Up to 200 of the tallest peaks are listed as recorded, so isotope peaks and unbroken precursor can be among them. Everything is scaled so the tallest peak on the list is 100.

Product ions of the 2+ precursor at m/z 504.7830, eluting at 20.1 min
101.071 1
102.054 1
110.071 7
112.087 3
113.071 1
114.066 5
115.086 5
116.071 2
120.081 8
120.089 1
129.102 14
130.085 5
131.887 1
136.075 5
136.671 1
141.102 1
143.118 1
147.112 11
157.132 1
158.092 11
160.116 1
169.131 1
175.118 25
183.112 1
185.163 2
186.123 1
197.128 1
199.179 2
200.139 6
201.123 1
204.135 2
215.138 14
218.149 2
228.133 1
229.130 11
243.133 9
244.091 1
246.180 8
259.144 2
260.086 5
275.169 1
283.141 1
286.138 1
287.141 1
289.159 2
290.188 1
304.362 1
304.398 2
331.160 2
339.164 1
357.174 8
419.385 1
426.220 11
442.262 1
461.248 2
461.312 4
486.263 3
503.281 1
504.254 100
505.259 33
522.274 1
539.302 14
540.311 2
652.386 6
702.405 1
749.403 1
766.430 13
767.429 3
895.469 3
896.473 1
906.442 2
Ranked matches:
* LENILHNR	99%
Calculated mass: 1007.5512 Da | Cleavages seen: 7 of 7 | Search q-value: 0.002 | Measured neutral mass: 1007.551 Da
Matched peaks:
- 102.054: imm. E
- 110.071: imm. H
- 112.087: imm. R-NH3
- 158.092: y1-NH3
- 175.118: y1
- 200.139: NI-CO internal
- 215.138: a2
- 228.133: NI internal
- 243.133: b2
- 244.091: EN internal
- 289.159: y2
- 339.164: b3-H2O
- 357.174: b3
- 426.220: y3
- 522.274: y4-NH3
- 539.302: y4
- 652.386: y5
- 749.403: y6-NH3
- 766.430: y6
- 767.429: y6+i
- 895.469: y7
- 896.473: y7+i

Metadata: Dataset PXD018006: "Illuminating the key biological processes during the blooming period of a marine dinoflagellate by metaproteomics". The material is from Prorocentrum donghaiense. Recorded for this sample: material: cells (field phytoplankton); setting: coastal sea, dinoflagellate bloom area; extract: tryptic peptides, high-pH reversed-phase fraction. The protein sample was treated with trypsin for digestion. Measured on Q Exactive HF (HCD).